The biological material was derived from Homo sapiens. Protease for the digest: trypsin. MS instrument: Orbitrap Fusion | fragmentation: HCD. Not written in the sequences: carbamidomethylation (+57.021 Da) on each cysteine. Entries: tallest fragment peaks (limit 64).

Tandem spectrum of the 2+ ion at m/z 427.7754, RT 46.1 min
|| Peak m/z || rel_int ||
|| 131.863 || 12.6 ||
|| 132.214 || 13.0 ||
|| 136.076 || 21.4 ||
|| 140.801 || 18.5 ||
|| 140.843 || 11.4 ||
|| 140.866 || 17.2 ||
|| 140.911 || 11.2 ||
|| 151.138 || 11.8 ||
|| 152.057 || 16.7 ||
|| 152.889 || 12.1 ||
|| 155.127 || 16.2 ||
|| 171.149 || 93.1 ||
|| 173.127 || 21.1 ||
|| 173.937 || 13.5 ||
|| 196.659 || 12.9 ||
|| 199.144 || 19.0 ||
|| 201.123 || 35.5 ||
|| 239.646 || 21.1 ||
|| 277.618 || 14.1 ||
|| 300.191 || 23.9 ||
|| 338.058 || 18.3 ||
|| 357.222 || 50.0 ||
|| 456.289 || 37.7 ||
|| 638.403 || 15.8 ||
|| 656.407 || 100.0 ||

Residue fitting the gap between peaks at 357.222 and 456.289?
Gap 99.067: valine (V), residue mass 99.068.

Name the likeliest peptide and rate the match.
VVTVVTTK[Label:13C(6)15N(2)] - 99%

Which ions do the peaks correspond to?
155.127 y1, 357.222 y3, 456.289 y4, 656.407 y6, 199.144 b2, 300.191 b3, 171.149 a2, 173.127 int(VT-CO), 201.123 int(VT)

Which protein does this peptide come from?
Probable ATP-dependent RNA helicase DDX46 (DDX46, Q7L014), residues 264 to 271.

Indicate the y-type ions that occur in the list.
y1, y3, y4 and y6.

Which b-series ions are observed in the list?
b2 and b3.